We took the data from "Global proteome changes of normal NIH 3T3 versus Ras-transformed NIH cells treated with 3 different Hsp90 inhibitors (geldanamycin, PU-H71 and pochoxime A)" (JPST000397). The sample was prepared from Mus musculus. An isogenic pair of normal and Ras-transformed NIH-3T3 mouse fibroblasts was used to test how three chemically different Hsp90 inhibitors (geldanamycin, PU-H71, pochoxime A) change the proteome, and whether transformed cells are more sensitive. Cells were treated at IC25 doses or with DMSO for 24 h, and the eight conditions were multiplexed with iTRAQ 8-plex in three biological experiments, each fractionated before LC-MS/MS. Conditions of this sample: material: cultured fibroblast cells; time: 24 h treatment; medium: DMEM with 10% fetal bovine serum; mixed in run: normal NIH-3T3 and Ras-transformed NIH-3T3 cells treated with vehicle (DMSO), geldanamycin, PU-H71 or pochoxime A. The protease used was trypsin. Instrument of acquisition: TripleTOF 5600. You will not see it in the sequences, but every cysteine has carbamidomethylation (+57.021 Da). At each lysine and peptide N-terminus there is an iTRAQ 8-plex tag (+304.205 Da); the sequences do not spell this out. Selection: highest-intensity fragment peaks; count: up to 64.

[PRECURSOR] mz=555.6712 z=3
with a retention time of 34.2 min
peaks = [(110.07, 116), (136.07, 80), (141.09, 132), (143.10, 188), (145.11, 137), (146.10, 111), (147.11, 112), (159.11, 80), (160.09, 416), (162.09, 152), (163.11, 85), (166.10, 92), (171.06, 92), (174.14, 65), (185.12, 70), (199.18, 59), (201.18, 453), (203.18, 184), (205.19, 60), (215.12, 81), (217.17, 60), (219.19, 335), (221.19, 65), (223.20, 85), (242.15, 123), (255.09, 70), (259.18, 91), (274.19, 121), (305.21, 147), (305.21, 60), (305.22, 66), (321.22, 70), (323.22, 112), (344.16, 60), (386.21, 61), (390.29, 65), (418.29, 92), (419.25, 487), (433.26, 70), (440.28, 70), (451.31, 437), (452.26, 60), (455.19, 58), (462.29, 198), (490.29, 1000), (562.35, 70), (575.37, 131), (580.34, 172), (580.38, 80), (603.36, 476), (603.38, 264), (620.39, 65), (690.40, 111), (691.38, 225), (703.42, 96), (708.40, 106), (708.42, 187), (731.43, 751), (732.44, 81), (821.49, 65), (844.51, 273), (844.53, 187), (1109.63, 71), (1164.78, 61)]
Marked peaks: 451.31: y1 +K, 580.34: y2 +E, 708.42: y3 +Q, 821.49: y4 +L, 419.25: b1 +N, 490.29: b2 +A, 603.38: b3 +L, 731.43: b4 +Q, 844.51: b5 +L, 562.35: y2-18, 690.40: y3-18, 691.38: y3-17, 462.29: a2, 575.37: a3, 185.12: internal AL, 305.21: cleaved tag
Likeliest peptide: NALQLLQEK
Match confidence: confident
Modifications: only the fixed ones
Monoisotopic mass: 1664.0082 Da
Error: -9.9 ppm
Source protein: CST complex subunit STN1 (Stn1, Q8K2X3)
Residues: 279-287
Observed mass: 1663.992 Da
Order not fixed by the main ion series: none